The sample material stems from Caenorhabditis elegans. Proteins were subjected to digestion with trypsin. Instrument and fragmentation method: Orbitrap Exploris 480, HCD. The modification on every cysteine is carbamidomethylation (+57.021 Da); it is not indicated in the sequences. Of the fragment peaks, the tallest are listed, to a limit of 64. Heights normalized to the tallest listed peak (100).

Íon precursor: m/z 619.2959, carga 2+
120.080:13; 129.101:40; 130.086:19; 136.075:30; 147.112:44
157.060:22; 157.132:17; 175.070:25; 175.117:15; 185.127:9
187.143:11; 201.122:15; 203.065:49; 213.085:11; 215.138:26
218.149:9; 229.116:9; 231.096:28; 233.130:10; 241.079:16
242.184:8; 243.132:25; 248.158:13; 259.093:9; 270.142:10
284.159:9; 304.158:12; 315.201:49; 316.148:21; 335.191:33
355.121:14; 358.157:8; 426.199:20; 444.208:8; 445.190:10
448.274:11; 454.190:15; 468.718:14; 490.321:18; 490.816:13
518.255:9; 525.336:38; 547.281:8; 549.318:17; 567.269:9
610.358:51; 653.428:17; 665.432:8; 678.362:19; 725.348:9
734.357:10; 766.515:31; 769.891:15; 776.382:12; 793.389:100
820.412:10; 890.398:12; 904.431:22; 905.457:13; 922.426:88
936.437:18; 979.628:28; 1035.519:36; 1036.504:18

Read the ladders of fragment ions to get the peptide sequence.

Converting the precursor at m/z 619.2959 (2+) to neutral mass gives 1236.577 Da.

The y ions, taken from the C-terminus, build up from water plus a proton (19.018):
y1 147.112: +128.094 = K
y2 248.158: +101.046 = T
y3 335.191: +87.033 = S
y4 448.274: +113.083 = L/I
y5 549.318: +101.044 = T
y6 678.362: +129.044 = E
y7 793.389: +115.027 = D
y8 922.426: +129.037 = E
y9 1035.519: +113.093 = L/I
Last y ion to whole peptide (MH+): 202.07 = a gap that could be A + M, or D + S

From a start of one proton (1.007), the b ions read from the N-terminal end:
b2 203.065: +202.058 = a gap that could be A + M, or D + S
b3 316.148: +113.083 = L/I
b4 445.190: +129.042 = E

Partial sequence: [gap 202.058]LEDETLSTK. L = Leu or Ile.

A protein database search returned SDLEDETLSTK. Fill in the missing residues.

- SD: calculated 202.059, observed 202.058
Total: 1236.572 Da calculated, 1236.577 Da from the precursor.

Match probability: 0.99
Assigned peaks:
793.389,y7+
922.426,y8+
203.065,b2+
147.112,y1+
129.101,y1-H2O+
1035.519,y9+
335.191,y3+
231.096,int. ET
215.138,int. TL
175.070,a2+
243.132,int. LE
316.148,b3+
678.362,y6+
130.086,y1-NH3+
549.318,y5+
201.122,int. LS
248.158,y2+
213.085,int. ET-H2O
448.274,y4+
187.143,int. TL-CO
445.190,b4+
518.255,y9++
229.116,int. DL
358.157,int. DLE